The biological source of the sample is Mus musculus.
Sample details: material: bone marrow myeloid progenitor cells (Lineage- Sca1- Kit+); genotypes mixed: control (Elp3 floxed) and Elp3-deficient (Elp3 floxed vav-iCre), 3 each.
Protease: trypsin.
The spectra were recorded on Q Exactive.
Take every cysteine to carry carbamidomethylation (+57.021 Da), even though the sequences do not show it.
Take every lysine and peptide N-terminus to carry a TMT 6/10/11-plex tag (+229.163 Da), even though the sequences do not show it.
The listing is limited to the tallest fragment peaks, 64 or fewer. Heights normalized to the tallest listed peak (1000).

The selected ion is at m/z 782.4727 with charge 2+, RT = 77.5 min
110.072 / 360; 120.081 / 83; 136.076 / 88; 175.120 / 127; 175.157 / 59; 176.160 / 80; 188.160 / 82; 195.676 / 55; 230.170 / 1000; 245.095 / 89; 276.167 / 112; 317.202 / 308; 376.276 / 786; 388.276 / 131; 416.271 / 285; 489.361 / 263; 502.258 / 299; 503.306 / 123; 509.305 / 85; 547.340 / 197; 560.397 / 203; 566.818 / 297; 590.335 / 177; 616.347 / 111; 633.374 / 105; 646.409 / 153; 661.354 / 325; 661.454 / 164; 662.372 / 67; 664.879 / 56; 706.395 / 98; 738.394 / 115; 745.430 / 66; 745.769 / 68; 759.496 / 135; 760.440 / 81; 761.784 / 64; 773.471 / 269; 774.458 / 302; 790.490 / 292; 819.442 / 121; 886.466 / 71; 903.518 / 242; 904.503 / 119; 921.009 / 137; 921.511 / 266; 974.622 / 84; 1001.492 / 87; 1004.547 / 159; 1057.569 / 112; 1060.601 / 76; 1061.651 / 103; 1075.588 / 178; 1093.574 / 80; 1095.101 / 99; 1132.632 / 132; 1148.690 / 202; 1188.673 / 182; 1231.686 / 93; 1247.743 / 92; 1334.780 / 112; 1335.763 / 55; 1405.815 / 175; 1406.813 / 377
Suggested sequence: SVSSAIETAIK (confidence 0.99)
PTMs: only the fixed ones; Monoisotopic mass: 1562.9285 Da; Precursor error: +1.5 ppm; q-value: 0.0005; Protein: Mucin-13 (Muc13, P19467); Protein positions: 365-375; Neutral mass: 1562.931 Da
Interpreted peaks:
230.170  cleaved tag
376.276  y1
317.202  b1
774.458  b6
790.490  y5
416.271  b2
773.471  parent-H2O++
489.361  y2
560.397  y3
1148.690  y9
1188.673  b10
1075.588  b9
590.335  b4
661.454  y4
1004.547  b8
388.276  a2
503.306  b3
1057.569  b9-H2O
1061.651  y8
1247.743  y10
974.622  y7